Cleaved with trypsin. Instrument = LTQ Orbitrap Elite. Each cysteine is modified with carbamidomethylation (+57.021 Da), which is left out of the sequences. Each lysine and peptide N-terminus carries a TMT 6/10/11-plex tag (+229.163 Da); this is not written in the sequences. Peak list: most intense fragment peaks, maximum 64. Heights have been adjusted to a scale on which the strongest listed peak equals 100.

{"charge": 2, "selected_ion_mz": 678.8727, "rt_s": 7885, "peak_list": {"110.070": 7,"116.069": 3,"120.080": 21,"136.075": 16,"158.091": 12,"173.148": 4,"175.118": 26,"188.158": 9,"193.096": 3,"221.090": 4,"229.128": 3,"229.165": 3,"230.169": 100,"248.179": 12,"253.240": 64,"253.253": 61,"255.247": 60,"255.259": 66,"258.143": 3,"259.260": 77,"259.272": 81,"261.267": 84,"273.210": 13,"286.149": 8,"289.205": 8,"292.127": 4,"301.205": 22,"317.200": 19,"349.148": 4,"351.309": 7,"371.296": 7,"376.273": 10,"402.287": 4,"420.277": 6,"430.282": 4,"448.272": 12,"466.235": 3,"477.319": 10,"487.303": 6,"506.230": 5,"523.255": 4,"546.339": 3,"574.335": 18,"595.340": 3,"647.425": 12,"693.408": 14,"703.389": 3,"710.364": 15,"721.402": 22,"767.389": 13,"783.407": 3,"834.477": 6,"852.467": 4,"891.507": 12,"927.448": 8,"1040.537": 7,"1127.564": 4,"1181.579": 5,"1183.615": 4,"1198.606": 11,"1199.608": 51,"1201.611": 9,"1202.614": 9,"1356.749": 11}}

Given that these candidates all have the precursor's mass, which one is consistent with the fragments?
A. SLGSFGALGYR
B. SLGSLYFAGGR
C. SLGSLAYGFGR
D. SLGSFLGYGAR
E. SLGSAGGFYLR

Select D (SLGSFLGYGAR).

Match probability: 99%
Matched peaks:
230.169 whole tag
175.118 y1
721.402 b5
120.080 immonium F
317.200 b1
574.335 b4
136.075 immonium Y
693.408 a5
891.507 b7
158.091 y1-NH3
927.448 y9
289.205 a1
286.149 y3-NH3
1040.537 y10
487.303 b3
834.477 b6
506.230 y5-NH3
430.282 b2
523.255 y5
402.287 a2
466.235 y4
546.339 a4
783.407 y7
229.128 y2-NH3
703.389 b5-H2O
Likely co-fragmented peptide: AFFDGITK (2+, m/z 678.89): y1 376.273, b2 448.272, y2 477.319, b3 595.340, y4 647.425, b4 710.364, b5 767.389